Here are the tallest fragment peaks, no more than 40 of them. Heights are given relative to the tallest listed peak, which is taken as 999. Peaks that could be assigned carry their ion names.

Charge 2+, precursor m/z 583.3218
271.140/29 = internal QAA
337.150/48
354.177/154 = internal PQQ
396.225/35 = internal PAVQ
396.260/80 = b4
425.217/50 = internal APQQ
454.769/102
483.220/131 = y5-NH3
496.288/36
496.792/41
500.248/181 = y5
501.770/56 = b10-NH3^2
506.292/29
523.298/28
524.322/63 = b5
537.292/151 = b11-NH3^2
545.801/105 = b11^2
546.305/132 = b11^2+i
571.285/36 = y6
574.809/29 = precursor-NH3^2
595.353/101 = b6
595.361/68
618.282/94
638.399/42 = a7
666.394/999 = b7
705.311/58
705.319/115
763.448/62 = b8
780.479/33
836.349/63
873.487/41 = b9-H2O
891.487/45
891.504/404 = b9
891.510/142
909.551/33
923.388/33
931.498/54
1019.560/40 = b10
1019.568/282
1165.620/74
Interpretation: KPAVQAAPQQAG - almost certain
Monoisotopic mass: 1164.6251 Da | Precursor mass error: +3.4 ppm | Bond coverage: 8 of 11 | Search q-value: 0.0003 | Neutral mass: 1164.629 Da | Stretches of unproven order: K1-V4

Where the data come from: Septimatrevirus and Pbunavirus phages were isolated and characterized for host range against carbapenem-resistant Pseudomonas aeruginosa, cytotoxicity and cocktail stability. Proteomics was used to characterize a purified phage preparation (virion proteins); a single run is deposited. Digestion enzyme: trypsin. Measurements were performed with timsTOF HT as the instrument.